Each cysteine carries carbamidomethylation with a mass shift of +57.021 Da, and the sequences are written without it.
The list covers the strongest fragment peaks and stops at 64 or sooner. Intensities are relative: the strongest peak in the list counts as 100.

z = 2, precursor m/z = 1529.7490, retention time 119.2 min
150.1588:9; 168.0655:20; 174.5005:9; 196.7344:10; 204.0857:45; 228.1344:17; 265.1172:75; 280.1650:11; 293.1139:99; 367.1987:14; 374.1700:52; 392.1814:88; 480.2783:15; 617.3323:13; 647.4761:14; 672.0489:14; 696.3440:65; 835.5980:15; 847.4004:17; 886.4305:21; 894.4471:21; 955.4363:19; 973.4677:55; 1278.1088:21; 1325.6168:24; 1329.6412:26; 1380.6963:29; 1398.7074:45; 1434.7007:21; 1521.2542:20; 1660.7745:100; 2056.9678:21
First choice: EYVLPSLSIHMQPEANYISSGTFEAFK
Certainty: 90%
Theoretical neutral mass: 3057.4794 Da; Precursor mass error: +1.3 ppm; Intensity explained: 63%
What each peak is: y8 at 886.4305 | y9 at 973.4677 | y13 at 1434.7007 | y15 at 1660.7745 | y18 at 2056.9678 | b2 at 293.1139 | b3 at 392.1814 | b12 at 1398.7074 | y9-H2O at 955.4363 | b3-H2O at 374.1700 | b12-H2O at 1380.6963 | a2 at 265.1172 | precursor-NH3^2+ at 1521.2542

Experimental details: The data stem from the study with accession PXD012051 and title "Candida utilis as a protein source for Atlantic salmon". Sample: Salmo salar. Conditions of this sample: material: blood plasma. Enzyme used for proteolysis: trypsin. MS used: Q Exactive.